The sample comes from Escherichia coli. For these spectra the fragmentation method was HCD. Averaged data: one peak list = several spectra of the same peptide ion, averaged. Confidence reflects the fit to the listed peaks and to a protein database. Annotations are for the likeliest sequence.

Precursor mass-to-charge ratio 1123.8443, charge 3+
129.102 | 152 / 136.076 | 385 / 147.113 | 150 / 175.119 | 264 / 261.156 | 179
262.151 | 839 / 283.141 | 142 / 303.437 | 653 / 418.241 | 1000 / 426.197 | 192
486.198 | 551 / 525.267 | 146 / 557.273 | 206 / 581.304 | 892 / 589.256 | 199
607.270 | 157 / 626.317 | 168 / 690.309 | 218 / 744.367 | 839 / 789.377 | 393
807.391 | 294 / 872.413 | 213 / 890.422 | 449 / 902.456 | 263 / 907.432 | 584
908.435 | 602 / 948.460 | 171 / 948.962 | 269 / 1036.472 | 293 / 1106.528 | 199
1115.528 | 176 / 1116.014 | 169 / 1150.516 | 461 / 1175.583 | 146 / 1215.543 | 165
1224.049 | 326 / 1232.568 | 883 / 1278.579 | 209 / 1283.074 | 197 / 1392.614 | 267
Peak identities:
175.119: y1 +R
262.151: y2 +S
418.241: y4 +GV
581.304: y5 +Y
744.367: y6 +Y
907.432: y7 +Y
1036.472: y8 +E
1150.516: y9 +N
1278.579: y10 +Q
1392.614: y11 +N
607.270: b6
807.391: b8 +TV
908.435: b9 +T
1175.583: b12 +PGI
589.256: b6-H2O
690.309: b7-H2O
789.377: b8-H2O
890.422: b9-H2O
486.198: internal ENQN
136.076: Y immonium
ID: YTN(deam)GGLTVTPGIGVQ(deam)WN(deam)SENQNEYYYGVSR (confidence 0.60) / YTN(deam)GGLTVTPGIGVQWN(deam)SEN(deam)QNEYYYGVSR (confidence 0.35)
Same sequence; the site is what is uncertain.
Organism: Escherichia coli